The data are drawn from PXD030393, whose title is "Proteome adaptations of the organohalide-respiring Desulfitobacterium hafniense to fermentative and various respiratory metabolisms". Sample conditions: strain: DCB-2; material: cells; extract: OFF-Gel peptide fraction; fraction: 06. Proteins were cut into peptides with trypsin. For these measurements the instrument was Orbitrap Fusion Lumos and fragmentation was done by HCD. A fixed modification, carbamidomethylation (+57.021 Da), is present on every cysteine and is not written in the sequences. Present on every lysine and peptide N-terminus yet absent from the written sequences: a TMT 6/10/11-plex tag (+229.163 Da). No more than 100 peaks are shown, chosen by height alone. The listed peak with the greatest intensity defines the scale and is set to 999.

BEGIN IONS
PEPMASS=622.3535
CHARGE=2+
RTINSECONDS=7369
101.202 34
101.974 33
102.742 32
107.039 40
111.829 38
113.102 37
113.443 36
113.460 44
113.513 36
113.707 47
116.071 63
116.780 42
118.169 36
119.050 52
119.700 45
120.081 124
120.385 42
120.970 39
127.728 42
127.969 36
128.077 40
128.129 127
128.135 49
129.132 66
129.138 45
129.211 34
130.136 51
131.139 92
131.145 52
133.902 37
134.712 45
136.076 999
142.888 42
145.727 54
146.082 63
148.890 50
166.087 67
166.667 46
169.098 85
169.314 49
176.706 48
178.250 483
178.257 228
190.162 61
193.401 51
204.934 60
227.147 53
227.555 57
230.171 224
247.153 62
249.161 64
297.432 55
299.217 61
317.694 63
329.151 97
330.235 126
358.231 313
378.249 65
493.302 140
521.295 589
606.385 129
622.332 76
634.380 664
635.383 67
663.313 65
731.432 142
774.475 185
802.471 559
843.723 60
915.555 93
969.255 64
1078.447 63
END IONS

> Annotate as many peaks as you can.
y1 +F 166.087
y2 +Y 329.151
b1 +Q 358.231
b2 +Y 521.295
b3 +L 634.380
b4 +P 731.432
b5 +A 802.471
b6 +L 915.555
a1 330.235
a2 493.302
a3 606.385
a5 774.475
internal PA 169.098
imm. F 120.081
imm. Y 136.076
whole tag 230.171
tag reporter 128.129
tag reporter 128.135
tag reporter 129.132
tag reporter 129.138
tag reporter 130.136
tag reporter 131.139
tag reporter 131.145
b3 isotope 635.383

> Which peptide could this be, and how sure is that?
{"QYLPALYF": "very strong"}

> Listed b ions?
b1, b2, b3, b4, b5 and b6.